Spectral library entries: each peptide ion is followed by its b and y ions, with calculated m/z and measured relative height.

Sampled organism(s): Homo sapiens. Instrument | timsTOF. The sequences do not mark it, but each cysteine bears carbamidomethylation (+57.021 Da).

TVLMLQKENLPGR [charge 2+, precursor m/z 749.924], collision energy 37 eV
314.207 → 211 = b3
445.248 → 208 = b4
556.320 → 129 = y5
813.458 → 140 = y7
1054.600 → 999 = y9
1057.571 → 103 = b9
1185.641 → 440 = y10
1298.725 → 69 = y11
1324.729 → 64 = b12

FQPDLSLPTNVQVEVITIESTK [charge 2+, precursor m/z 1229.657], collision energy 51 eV
248.160 → 380 = y2
276.134 → 999 = b2
464.235 → 310 = y4
488.214 → 809 = b4
601.298 → 647 = b5
678.367 → 809 = y6
688.330 → 661 = b6
791.451 → 542 = y7
801.414 → 929 = b7
890.519 → 591 = y8
1019.562 → 556 = y9
1212.626 → 218 = b11
1246.689 → 394 = y11
1345.757 → 352 = y12
1568.796 → 310 = b14
1657.901 → 246 = y15

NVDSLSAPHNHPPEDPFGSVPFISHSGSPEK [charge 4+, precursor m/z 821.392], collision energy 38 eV
214.119 → 590 = b2
276.155 → 631 = y2
329.146 → 937 = b3
414.696 → 340 = y8++
416.178 → 527 = b4
517.262 → 368 = y5
593.299 → 624 = y11++
635.302 → 319 = b12++
687.331 → 458 = b7
714.859 → 680 = y14++
741.353 → 548 = y7
784.384 → 326 = b8
788.394 → 513 = y15++
805.863 → 895 = b15++
828.385 → 999 = y8
836.920 → 402 = y16++
941.469 → 319 = y9
999.951 → 603 = b19++
1035.485 → 354 = b10
1049.485 → 590 = b20++
1056.008 → 638 = y20++
1088.537 → 520 = y10
1172.544 → 354 = b11
1185.590 → 229 = y11
1371.690 → 319 = y13

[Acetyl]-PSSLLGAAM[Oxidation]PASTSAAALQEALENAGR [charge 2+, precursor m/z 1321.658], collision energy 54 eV
417.220 → 641 = y4
546.263 → 634 = y5
659.347 → 999 = y6
859.427 → 482 = y8
983.487 → 620 = b10
987.485 → 469 = y9
1100.569 → 448 = y10
1171.607 → 310 = y11
1242.644 → 289 = y12

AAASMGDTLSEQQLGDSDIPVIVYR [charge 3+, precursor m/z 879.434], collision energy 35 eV
301.151 → 335 = b4
338.182 → 364 = y2
373.732 → 752 = y6++
430.274 → 576 = y7++
432.191 → 341 = b5
437.251 → 588 = y3
489.213 → 494 = b6
550.335 → 476 = y4
604.240 → 494 = b7
649.403 → 335 = y5
673.869 → 476 = y12++
705.287 → 317 = b8
737.899 → 400 = y13++
746.456 → 999 = y6
818.371 → 623 = b9
859.540 → 353 = y7
905.403 → 241 = b10
909.965 → 746 = y16++
966.507 → 288 = y17++
974.567 → 306 = y8
1034.446 → 294 = b11
1061.599 → 329 = y9
1103.055 → 505 = y20++
1162.505 → 223 = b12
1168.576 → 247 = y21++
1176.626 → 476 = y10
1212.092 → 523 = y22++
1233.647 → 229 = y11
1247.610 → 347 = y23++
1290.563 → 341 = b13
1346.731 → 170 = y12
1403.647 → 259 = b14
1460.669 → 388 = b15
1575.696 → 470 = b16

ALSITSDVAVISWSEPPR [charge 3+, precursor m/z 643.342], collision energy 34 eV
272.160 → 269 = b3
486.251 → 159 = y8++
486.292 → 999 = b5
573.324 → 146 = b6
688.351 → 121 = b7
828.933 → 262 = y15++
858.410 → 296 = y7
858.457 → 484 = b9
957.525 → 164 = b10
971.495 → 125 = y8
1070.609 → 56 = b11

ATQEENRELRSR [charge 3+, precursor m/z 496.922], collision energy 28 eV
479.715 → 237 = b8++
530.286 → 489 = y8++
531.336 → 74 = y4
536.257 → 142 = b9++
559.236 → 273 = b5
594.808 → 247 = y9++
614.307 → 332 = b10++
658.837 → 999 = y10++
660.379 → 403 = y5
1059.565 → 278 = y8
1188.608 → 90 = y9

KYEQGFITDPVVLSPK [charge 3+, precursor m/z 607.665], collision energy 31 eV
292.166 → 110 = b2
331.198 → 115 = y3
370.239 → 999 = y7++
421.208 → 333 = b3
427.753 → 381 = y8++
444.282 → 204 = y4
543.350 → 498 = y5
549.267 → 180 = b4
590.288 → 113 = b10++
606.288 → 311 = b5
642.419 → 158 = y6
739.471 → 280 = y7
753.357 → 254 = b6
837.940 → 110 = b15++
854.498 → 350 = y8
866.441 → 374 = b7
955.546 → 165 = y9
967.488 → 74 = b8
1068.630 → 259 = y10
1082.515 → 249 = b9
1278.636 → 122 = b11

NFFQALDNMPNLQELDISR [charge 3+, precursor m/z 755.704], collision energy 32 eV
262.151 → 253 = y2
375.235 → 240 = y3
409.187 → 213 = b3
430.727 → 253 = y7++
487.269 → 228 = y8++
490.262 → 210 = y4
537.246 → 228 = b4
592.817 → 885 = y10++
603.346 → 623 = y5
608.283 → 284 = b5
658.337 → 999 = y11++
721.367 → 111 = b6
732.389 → 345 = y6
829.414 → 284 = y14++
836.394 → 361 = b7
860.447 → 530 = y7
864.933 → 237 = y15++
928.962 → 336 = y16++
950.437 → 244 = b8
973.531 → 314 = y8
1081.477 → 157 = b9
1087.574 → 154 = y9
1184.627 → 589 = y10
1292.573 → 96 = b11
1405.657 → 102 = b12

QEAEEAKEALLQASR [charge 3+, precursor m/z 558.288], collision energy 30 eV
258.108 → 295 = b2
262.151 → 161 = y2
287.669 → 305 = y5++
333.188 → 222 = y3
444.251 → 235 = y8++
458.206 → 439 = b8++
461.247 → 896 = y4
508.298 → 280 = y9++
543.817 → 512 = y10++
550.267 → 475 = b10++
574.331 → 999 = y5
587.231 → 387 = b5
606.809 → 137 = b11++
608.338 → 472 = y11++
658.268 → 97 = b6
672.859 → 551 = y12++
687.415 → 664 = y6
706.357 → 235 = b13++
708.378 → 500 = y13++
758.452 → 128 = y7
772.899 → 134 = y14++
786.363 → 119 = b7
887.495 → 158 = y8
986.443 → 165 = b9
1015.589 → 265 = y9
1086.627 → 161 = y10
1212.611 → 107 = b11

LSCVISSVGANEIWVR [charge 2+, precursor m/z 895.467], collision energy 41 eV
361.154 → 429 = b3
460.222 → 637 = b4
460.267 → 814 = y3
573.307 → 651 = b5
660.339 → 666 = b6
702.393 → 577 = y5
816.436 → 607 = y6
887.473 → 481 = y7
944.495 → 999 = y8
1043.563 → 363 = y9
1130.595 → 311 = y10
1217.583 → 289 = b12
1217.627 → 496 = y11
1330.667 → 621 = b13
1429.780 → 318 = y13

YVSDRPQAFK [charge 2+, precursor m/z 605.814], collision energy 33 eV
294.181 → 452 = y2
465.198 → 566 = b4
590.330 → 414 = y5
746.431 → 426 = y6
846.410 → 916 = b7
861.458 → 573 = y7
917.448 → 496 = b8
948.490 → 999 = y8
1047.558 → 331 = y9
1064.516 → 566 = b9

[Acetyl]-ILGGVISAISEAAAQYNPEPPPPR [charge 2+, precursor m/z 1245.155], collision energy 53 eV
369.224 → 999 = y3
563.330 → 703 = y5
595.381 → 683 = b6
682.413 → 387 = b7
789.425 → 571 = y7
866.535 → 550 = b9
1153.646 → 714 = b12
1194.590 → 918 = y10
1295.721 → 428 = b14
1336.664 → 560 = y12